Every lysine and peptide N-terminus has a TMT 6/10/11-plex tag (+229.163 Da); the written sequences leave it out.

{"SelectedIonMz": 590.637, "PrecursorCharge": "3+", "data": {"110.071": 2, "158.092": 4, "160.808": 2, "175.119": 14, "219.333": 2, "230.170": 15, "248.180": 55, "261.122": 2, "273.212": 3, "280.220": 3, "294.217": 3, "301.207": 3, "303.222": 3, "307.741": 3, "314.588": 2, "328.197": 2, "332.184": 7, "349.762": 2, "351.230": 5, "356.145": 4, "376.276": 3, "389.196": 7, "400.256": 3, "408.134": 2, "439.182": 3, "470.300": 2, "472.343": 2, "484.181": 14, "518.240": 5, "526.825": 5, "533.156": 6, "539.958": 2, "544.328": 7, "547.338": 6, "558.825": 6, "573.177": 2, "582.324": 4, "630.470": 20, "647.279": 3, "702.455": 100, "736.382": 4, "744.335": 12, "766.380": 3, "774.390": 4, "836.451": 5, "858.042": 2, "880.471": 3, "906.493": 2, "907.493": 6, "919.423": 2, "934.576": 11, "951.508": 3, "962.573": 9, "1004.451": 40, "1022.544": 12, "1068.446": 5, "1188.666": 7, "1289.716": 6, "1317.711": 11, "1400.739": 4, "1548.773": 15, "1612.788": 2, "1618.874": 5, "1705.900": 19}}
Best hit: KDPYPEEM[Oxidation]MR (confidence 60%) / KDPYPEEMM[Oxidation]R (confidence 40%)
The doubt is over which residue is modified.
Neutral mass: 1768.889 Da
Fragment annotation, assuming the first: 175.119 y1, 356.145 y5++, 1068.446 y8, 294.217 b1++, 702.455 b2, 400.256 b3++, 962.573 b4, 1188.666 b6, 1317.711 b7, 158.092 y1-NH3, 389.196 y3-CH4SO, 518.240 y4-CH4SO, 647.279 y5-CH4SO, 744.335 y6-CH4SO, 1004.451 y8-CH4SO, 1400.739 b8-CH4SO, 934.576 a4, 1289.716 a7, 230.170 intact tag

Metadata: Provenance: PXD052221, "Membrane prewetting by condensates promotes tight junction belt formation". The specimen is from Canis lupus familiaris. Peptides were produced with trypsin as the protease. Source instrument: Orbitrap Fusion Lumos.